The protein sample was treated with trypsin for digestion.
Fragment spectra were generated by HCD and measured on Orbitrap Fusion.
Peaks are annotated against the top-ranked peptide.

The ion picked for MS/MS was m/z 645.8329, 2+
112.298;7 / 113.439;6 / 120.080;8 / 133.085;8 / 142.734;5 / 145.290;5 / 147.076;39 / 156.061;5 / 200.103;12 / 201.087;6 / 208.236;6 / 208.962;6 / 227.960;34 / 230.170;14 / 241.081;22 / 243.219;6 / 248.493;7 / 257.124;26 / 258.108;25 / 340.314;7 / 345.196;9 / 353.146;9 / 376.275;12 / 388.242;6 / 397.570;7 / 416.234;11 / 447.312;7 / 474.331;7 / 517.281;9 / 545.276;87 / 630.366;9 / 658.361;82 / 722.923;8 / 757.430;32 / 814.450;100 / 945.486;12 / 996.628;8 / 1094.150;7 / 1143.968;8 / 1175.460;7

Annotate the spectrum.
y1+ at 147.076 | b1+ at 345.196 | b2+ at 416.234 | b3+ at 545.276 | b4+ at 658.361 | b5+ at 757.430 | b6+ at 814.450 | b7+ at 945.486 | y2-H2O+ at 257.124 | y2-NH3+ at 258.108 | a2+ at 388.242 | a3+ at 517.281 | a4+ at 630.366 | int AQ at 200.103 | int AE at 201.087 | tag ion at 230.170

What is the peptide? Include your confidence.
1. [TMT6plex]-DAEIVGMAQQ (0.99)

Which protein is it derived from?
Myosin heavy chain, non-muscle (zip, Q99323), residues 709 to 718; it is shared, with other genes numbering 2.

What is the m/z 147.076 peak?
The ion y1+ gives the peak at m/z 147.076; it corresponds to the last residue (Q), charge 1+.

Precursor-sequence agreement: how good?
The calculated value is m/z 645.8317, and the resulting error is +1.9 ppm.